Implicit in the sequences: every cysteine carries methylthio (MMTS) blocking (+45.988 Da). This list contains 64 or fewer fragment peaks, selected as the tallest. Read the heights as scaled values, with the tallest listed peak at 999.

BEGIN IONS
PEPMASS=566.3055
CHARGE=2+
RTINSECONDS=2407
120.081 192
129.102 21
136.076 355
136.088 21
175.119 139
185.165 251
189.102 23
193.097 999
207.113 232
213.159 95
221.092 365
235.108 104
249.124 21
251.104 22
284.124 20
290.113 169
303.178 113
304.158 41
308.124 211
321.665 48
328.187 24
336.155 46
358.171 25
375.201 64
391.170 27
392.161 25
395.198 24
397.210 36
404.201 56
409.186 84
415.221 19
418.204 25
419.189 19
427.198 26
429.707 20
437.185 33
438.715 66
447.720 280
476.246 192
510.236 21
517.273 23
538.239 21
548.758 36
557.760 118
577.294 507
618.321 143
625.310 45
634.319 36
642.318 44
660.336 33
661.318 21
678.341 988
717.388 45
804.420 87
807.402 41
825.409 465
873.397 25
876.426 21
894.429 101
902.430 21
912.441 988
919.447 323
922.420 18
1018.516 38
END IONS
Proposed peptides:
  LVDSVTVDQR: 0.99
Mods: none
Measured neutral mass: 1130.596 Da
What each peak is: y1 175.12, y2 303.18, y3 418.20, y4 517.27, y5 618.32, y6 717.39, y7 804.42, y8 919.45, y9 1018.52, b2 213.16, b3 328.19, b4 415.22, y8-NH3 902.43, b4-H2O 397.21, a2 185.17

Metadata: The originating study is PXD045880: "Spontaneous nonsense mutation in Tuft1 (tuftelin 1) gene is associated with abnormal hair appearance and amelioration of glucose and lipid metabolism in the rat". The sample comes from Rattus norvegicus. Recorded for this sample: strain: BXH6 recombinant inbred; material: liver; genotype: Tuft1 nonsense mutant. Digestion protease: trypsin. Run on Orbitrap Exploris 480, fragmented with HCD.